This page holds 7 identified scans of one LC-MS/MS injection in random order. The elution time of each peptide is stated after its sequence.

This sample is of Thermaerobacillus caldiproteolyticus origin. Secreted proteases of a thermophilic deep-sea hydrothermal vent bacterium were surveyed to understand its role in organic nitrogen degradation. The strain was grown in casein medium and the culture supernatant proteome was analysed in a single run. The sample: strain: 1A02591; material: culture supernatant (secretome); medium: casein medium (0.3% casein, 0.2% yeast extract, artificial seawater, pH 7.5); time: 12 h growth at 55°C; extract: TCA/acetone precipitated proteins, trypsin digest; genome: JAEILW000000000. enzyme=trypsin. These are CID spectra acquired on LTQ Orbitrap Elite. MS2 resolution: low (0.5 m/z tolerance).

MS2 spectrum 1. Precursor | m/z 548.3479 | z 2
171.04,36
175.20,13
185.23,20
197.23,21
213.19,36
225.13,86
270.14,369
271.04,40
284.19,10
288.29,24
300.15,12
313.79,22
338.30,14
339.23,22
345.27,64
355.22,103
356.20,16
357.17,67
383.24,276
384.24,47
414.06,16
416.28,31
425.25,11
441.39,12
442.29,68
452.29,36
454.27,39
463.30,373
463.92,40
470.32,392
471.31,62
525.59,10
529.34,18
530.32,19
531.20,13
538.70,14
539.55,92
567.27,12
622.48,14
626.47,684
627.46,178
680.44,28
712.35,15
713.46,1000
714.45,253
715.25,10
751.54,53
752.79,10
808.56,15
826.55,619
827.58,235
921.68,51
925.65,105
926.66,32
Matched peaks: y1 175.20 | y2 288.29 | y3 345.27 | y4 416.28 | y6 626.47 | y6²⁺ 313.79 | y7 713.46 | y7²⁺ 357.17 | y8 826.55 | y9 925.65 | y9²⁺ 463.30 | b2 171.04 | b3 270.14 | b4 383.24 | b5 470.32 | b7 680.44 | b8 751.54 | b10 921.68 | b5-H2O 452.29 | a4 355.22 | a5 442.29 | precursor-H2O²⁺ 539.55 | b4 iso1 384.24 | b5 iso1 471.31 | y6 iso1 627.46 | y7 iso1 714.45 | y8 iso1 827.58 | y9 iso1 926.66
Rank 1: GIVISPIAGLR [99%]
Retention time: 85.3 min

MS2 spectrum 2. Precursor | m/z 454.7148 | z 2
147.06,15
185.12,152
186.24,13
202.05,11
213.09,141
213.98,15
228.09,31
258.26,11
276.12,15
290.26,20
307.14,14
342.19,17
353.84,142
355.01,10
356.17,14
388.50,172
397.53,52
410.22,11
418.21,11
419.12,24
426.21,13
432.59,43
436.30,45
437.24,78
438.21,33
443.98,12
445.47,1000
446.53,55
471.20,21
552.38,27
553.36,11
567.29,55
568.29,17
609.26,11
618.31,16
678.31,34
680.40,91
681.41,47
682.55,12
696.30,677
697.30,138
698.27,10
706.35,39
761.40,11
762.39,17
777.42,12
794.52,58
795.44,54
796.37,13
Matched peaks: y4 567.29 | y5 696.30 | b2 213.09 | b4 471.20 | y5-H2O 678.31 | a2 185.12 | precursor-H2O²⁺ 445.47 | y4 iso1 568.29 | y5 iso1 697.30
Rank 1: LVEEMC[+57.0215]K [99%]
Retention time: 31.3 min

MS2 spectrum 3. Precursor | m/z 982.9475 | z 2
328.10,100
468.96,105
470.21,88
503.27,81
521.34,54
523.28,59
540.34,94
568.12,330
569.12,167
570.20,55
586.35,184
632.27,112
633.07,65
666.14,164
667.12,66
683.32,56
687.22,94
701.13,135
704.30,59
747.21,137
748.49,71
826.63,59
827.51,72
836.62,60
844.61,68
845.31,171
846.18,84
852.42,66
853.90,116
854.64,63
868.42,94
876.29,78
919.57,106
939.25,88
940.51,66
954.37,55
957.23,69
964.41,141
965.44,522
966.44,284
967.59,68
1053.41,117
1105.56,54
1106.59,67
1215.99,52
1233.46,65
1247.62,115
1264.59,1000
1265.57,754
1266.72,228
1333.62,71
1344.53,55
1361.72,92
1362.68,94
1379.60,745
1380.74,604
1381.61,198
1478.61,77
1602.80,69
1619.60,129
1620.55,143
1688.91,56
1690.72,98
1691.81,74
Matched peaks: y5 521.34 | y8 852.42 | y9 966.44 | y10 1053.41 | y12 1264.59 | y13 1379.60 | y14 1478.61 | y16²⁺ 853.90 | b5 586.35 | b6 701.13 | b15 1690.72 | y5-H2O 503.27 | y12-NH3 1247.62 | b5-H2O 568.12 | b6-H2O 683.32 | y9 iso1 967.59 | y12 iso1 1265.57 | y13 iso1 1380.74 | b15 iso1 1691.81
Rank 1: EENNVDPNSNTETFVAGK [99%]
Retention time: 50.3 min

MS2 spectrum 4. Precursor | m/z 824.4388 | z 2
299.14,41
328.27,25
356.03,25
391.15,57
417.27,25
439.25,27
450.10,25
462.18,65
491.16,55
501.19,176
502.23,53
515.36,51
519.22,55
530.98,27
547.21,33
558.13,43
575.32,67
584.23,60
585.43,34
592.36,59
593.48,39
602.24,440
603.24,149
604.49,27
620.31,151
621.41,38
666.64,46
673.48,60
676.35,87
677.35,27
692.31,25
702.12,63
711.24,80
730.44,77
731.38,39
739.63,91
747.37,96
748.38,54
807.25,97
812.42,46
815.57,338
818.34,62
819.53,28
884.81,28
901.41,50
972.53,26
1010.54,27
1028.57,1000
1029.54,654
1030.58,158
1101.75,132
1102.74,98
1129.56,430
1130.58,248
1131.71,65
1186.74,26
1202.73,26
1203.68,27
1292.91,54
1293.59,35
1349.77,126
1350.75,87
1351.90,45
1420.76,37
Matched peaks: y3 391.15 | y4 462.18 | y5 575.32 | y6 676.35 | y7 747.37 | y8 818.34 | y10 1028.57 | y11 1129.56 | y13 1349.77 | y14 1420.76 | y15²⁺ 739.63 | b4 299.14 | b6 519.22 | b7 620.31 | b10 901.41 | b11 972.53 | b13 1186.74 | y10-H2O 1010.54 | b6-H2O 501.19 | b7-H2O 602.24 | b9-H2O 812.42 | a5 328.27 | a6 491.16 | a7 592.36 | precursor-H2O²⁺ 815.57 | b7-H2O iso1 603.24 | b7 iso1 621.41 | y6 iso1 677.35 | y7 iso1 748.38 | y8 iso1 819.53 | y10 iso1 1029.54 | y11 iso1 1130.58 | y13 iso1 1350.75
Rank 1: GLGAGYTPIAATLASER [99%]
Retention time: 84.0 min

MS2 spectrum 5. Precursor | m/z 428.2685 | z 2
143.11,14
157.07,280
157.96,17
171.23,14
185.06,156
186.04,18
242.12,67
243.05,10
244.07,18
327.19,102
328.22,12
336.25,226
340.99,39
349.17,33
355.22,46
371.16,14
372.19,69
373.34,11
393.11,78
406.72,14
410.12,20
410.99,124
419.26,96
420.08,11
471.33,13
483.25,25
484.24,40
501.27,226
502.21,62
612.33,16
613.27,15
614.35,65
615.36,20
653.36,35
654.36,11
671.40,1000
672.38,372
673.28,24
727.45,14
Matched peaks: y3 372.19 | y4 501.27 | y5 614.35 | y6 671.40 | y6²⁺ 336.25 | b2 185.06 | b3 242.12 | y4-H2O 483.25 | y6-H2O 653.36 | a2 157.07 | a4 or y6-H2O²⁺ 327.19 | precursor-H2O²⁺ 419.26 | y3 iso1 373.34 | y4 iso1 502.21 | y5 iso1 615.36 | y6 iso1 672.38
Rank 1: AIGIEKPK [99%]
Retention time: 27.9 min

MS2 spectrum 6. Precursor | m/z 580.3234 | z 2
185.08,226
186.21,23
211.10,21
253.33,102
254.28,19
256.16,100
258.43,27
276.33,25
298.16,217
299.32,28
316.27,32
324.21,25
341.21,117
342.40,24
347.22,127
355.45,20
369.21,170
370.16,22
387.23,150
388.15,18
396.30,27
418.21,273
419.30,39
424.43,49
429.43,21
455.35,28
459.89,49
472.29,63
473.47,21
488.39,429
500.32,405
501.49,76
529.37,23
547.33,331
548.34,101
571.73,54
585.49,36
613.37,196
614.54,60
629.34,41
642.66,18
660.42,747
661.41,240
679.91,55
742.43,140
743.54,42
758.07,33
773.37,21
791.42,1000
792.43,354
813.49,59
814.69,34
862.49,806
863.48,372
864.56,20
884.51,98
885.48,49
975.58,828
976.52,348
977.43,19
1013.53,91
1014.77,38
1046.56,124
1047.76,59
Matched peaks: y3 347.22 | y4 418.21 | y5 547.33 | y6 660.42 | y7 791.42 | y7²⁺ 396.30 | y8 862.49 | y9 975.58 | y9²⁺ 488.39 | y10 1046.56 | b2 185.08 | b3 298.16 | b4 369.21 | b5 500.32 | b6 613.37 | b7 742.43 | b8 813.49 | b9 884.51 | b10 1013.53 | y5-H2O 529.37 | y7-H2O 773.37 | y7-H2O²⁺ 387.23 | a4 341.21 | a5 472.29 | a6 585.49 | b4 iso1 370.16 | y4 iso1 419.30 | b5 iso1 501.49 | y5 iso1 548.34 | b6 iso1 614.54 | y6 iso1 661.41 | b7 iso1 743.54 | y7 iso1 792.43 | y8 iso1 863.48 | b9 iso1 885.48 | y9 iso1 976.52 | y10 iso1 1047.76
Rank 1: IALAMIEAAEK [99%]
Retention time: 82.5 min

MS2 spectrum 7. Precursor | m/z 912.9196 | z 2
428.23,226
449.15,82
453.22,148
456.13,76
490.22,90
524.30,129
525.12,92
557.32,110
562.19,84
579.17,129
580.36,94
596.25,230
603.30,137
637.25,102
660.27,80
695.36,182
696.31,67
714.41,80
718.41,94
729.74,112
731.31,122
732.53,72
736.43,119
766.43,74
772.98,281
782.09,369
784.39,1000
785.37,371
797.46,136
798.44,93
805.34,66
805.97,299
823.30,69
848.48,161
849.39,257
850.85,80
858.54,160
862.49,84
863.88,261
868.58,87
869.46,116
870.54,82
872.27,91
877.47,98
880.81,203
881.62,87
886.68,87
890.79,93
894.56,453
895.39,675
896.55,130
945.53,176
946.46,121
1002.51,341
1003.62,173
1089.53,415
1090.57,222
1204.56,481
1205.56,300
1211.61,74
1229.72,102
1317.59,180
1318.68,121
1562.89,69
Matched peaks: y4 449.15 | y5 596.25 | y6 695.36 | y7 858.54 | y8 945.53 | y9 1002.51 | y10 1089.53 | y11 1204.56 | y12 1317.59 | y15 1562.89 | y15²⁺ 782.09 | b7 736.43 | b8 823.30 | b12 1229.72 | b5-H2O 490.22 | b6-H2O 603.30 | b7-H2O 718.41 | b8-H2O 805.34 | b9-H2O 862.49 | b12-H2O 1211.61 | y6 iso1 696.31 | y8 iso1 946.46 | y9 iso1 1003.62 | y10 iso1 1090.57 | y11 iso1 1205.56 | y12 iso1 1318.68
Rank 1: VYSGTLDSGSYVM[+15.9949]NSTK [99%]
Retention time: 55.8 min